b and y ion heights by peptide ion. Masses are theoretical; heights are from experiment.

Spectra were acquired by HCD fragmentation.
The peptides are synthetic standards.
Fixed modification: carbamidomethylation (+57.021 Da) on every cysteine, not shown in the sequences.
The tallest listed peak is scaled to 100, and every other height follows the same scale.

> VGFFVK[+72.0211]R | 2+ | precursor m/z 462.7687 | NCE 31
157.097 (I=34)[b2+] 175.119 (I=42)[y1+] 304.166 (I=11)[b3+]
311.190 (I=13)[y4++] 375.235 (I=25)[y2+] 384.724 (I=6)[y5++]
451.234 (I=4)[b4+] 474.303 (I=71)[y3+] 550.302 (I=1)[b5+]
621.372 (I=96)[y4+] 750.419 (I=1)[b6+] 768.440 (I=38)[y5+]
825.462 (I=100)[y6+]

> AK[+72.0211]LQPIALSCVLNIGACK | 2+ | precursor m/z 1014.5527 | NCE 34
147.113 (I=14)[y1+] 272.160 (I=100)[b2+] 385.245 (I=41)[b3+]
435.202 (I=3)[y4+] 513.303 (I=8)[b4+] 610.356 (I=3)[b5+]

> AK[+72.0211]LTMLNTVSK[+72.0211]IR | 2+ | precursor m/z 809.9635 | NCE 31
175.119 (I=20)[y1+] 272.160 (I=100)[b2+] 288.203 (I=6)[y2+]
385.245 (I=26)[b3+] 388.237 (I=1)[y6++] 422.733 (I=1)[b7++]
486.292 (I=19)[b4+] 488.319 (I=5)[y3+] 567.321 (I=1)[y9++]
575.351 (I=19)[y4+] 617.333 (I=7)[b5+] 617.845 (I=1)[y10++]
666.366 (I=1)[b11++] 674.420 (I=18)[y5+] 730.417 (I=3)[b6+]
774.445 (I=1)[y12++] 775.467 (I=16)[y6+] 844.460 (I=2)[b7+]
889.510 (I=48)[y7+] 945.507 (I=1)[b8+] 1002.594 (I=40)[y8+]
1044.576 (I=1)[b9+] 1131.608 (I=1)[b10+] 1133.635 (I=31)[y9+]
1234.682 (I=50)[y10+] 1331.724 (I=3)[b11+] 1347.766 (I=41)[y11+]

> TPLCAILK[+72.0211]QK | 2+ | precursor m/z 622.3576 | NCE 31
147.113 (I=100)[y1+] 199.108 (I=39)[b2+] 475.287 (I=18)[y3+]
588.372 (I=21)[y4+] 701.456 (I=22)[y5+] 772.493 (I=53)[y6+]